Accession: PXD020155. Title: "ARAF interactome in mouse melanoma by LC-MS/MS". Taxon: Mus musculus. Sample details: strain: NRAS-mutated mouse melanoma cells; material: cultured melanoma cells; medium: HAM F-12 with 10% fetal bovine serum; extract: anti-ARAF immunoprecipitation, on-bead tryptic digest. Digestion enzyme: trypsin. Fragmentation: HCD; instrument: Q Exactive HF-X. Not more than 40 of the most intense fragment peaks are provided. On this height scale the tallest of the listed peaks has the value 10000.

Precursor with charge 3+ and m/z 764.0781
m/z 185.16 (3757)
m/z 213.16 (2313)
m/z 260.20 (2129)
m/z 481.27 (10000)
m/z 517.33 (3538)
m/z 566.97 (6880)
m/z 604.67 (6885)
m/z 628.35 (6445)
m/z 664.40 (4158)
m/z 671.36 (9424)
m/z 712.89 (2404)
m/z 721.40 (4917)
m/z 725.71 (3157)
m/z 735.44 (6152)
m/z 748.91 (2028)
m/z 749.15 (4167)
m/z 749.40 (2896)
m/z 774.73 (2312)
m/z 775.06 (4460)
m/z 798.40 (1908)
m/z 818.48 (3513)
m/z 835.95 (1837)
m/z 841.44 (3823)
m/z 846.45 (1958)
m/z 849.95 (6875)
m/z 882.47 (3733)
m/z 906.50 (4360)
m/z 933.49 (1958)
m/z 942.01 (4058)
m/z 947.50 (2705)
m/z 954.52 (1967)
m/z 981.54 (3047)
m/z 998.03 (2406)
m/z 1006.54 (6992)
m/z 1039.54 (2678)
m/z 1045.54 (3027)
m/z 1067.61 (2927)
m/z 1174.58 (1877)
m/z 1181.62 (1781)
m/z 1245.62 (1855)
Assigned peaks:
846.45	y(8)+
947.50	y(9)+ +T
1039.54	y(18)++
213.16	b(2)+ +IV
841.44	b(7)+
954.52	b(8)+ +L
1067.61	b(9)+ +L
185.16	a(2)+
Peptide: IVVDERELLFETSEVVDVAK
Assignment confidence: 90%
Modifications: none
Chemical formula: C102H168N24O35
Theoretical neutral mass: 2289.2104 Da
Matched intensity: 14%
Source protein: Unconventional myosin-X (Myo10, F8VQB6)
Taxon: Mus musculus
Measured neutral mass: 2289.212 Da
Stretches of unproven order: I1-V2, V3-E7, F10-E11, S13-K20